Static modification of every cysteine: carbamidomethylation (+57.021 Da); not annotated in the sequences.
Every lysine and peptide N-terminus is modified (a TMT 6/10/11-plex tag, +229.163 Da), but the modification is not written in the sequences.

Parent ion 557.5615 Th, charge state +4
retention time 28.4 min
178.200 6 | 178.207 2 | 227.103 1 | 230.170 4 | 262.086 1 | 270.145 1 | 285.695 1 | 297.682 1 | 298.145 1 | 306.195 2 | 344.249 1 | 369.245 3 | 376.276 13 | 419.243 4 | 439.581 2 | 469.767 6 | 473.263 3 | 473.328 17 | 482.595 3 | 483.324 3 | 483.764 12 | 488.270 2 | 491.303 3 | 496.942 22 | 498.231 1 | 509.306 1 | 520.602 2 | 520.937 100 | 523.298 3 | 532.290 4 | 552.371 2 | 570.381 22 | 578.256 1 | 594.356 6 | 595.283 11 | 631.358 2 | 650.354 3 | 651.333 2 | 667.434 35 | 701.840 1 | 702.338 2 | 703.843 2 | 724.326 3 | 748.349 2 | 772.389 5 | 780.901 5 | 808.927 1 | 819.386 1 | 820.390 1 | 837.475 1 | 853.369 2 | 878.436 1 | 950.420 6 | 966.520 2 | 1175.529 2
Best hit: RPQPEEPPREDPPPK (99%)
Share of listed intensity explained: 76%
Bonds covered: 11 of 14
Species: Mus musculus
Order not fixed by the main ion series: R1-P2, P4-E5, P8-R9
Peak identities: y1 +K 376.276 | y2 +P 473.328 | y3 +P 570.381 | y3^2+ 285.695 | y4 +P 667.434 | y9^2+ 631.358 | y12^2+ +PEE 808.927 | b2 +RP 483.324 | b3^2+ +Q 306.195 | b5 +PE 837.475 | b5^2+ 419.243 | b6 +E 966.520 | b6^2+ 483.764 | b7^2+ +P 532.290 | b9^3+ +PR 439.581 | b10^3+ +E 482.595 | b11^2+ +D 780.901 | b11^3+ 520.937 | y3-H2O 552.371 | b3-NH3 594.356 | b3-NH3^2+ 297.682 | b9-NH3^2+ 650.354 | b11-NH3^2+ 772.389 | internal PE 227.103 | internal PRED 498.231 | internal PPRED 595.283 | cleaved tag 230.170

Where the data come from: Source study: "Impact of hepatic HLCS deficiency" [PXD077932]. The sample was sourced from Mus musculus. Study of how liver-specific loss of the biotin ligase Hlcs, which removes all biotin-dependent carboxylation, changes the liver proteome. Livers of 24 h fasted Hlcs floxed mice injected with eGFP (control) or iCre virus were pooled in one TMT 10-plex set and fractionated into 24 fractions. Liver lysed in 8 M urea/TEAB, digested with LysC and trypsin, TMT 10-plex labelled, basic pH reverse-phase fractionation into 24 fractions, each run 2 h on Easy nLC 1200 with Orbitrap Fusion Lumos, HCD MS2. The sample: run type: fraction series; material: liver; genotype: Hlcs floxed; time: 24 h fasted; tmt mix: eGFP-injected control and iCre-injected Hlcs liver knockout; fraction: 24. Protein cleavage by trypsin. Setup: Orbitrap Fusion Lumos, HCD.